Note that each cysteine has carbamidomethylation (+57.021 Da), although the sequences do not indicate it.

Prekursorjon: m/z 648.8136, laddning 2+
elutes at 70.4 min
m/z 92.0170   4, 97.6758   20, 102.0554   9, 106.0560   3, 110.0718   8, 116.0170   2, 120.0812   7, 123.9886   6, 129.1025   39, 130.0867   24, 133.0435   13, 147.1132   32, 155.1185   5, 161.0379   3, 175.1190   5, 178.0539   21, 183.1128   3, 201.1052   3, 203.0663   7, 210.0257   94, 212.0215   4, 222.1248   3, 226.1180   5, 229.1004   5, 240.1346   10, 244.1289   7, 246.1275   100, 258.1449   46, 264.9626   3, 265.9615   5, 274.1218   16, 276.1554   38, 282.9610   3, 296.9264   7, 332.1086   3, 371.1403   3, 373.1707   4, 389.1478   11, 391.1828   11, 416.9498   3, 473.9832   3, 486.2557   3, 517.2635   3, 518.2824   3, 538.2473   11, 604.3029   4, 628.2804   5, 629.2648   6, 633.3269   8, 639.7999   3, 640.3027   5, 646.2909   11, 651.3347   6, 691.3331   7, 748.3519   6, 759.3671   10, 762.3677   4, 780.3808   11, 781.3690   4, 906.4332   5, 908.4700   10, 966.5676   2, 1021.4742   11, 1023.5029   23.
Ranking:
1. CIDKEIFDEK | firm
Intensity explained: 65%; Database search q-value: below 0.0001; From protein: Mitochondrial glycoprotein-like protein (LtaPh_0508100, A0A640K9L5); Location: 111-120; Neutral mass: 1295.613 Da; Residues the ladder does not order: C1-I2
Peak identities: 246.1275 [a2], 258.1449 [y2-H2O], 129.1025 [y1-H2O], 276.1554 [y2], 147.1132 [y1], 130.0867 [y1-NH3], 1023.5029 [y8], 274.1218 [b2], 133.0435 [a1], 538.2473 [y4], 389.1478 [b3], 646.2909 [b5], 1021.4742 [b8], 391.1828 [y3], 780.3808 [y6], 759.3671 [b6], 908.4700 [y7], 102.0554 [imm. E], 633.3269 [y5-H2O], 244.1289 [DK internal], 120.0812 [imm. F], 629.2648 [b5-NH3], 651.3347 [y5], 628.2804 [b5-H2O], 640.3027 [precursor-NH3(2+)], 906.4332 [b7], 762.3677 [y6-H2O], 373.1707 [y3-H2O], 486.2557 [IDKE internal], 371.1403 [b3-H2O], 639.7999 [precursor-H2O(2+)]

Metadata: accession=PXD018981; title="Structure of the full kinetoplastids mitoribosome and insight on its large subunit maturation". The study covers Leishmania tarentolae and Trypanosoma cruzi cruzi. Digestion of the proteins employed trypsin. The instrument in this experiment was Q Exactive; ions were fragmented by HCD.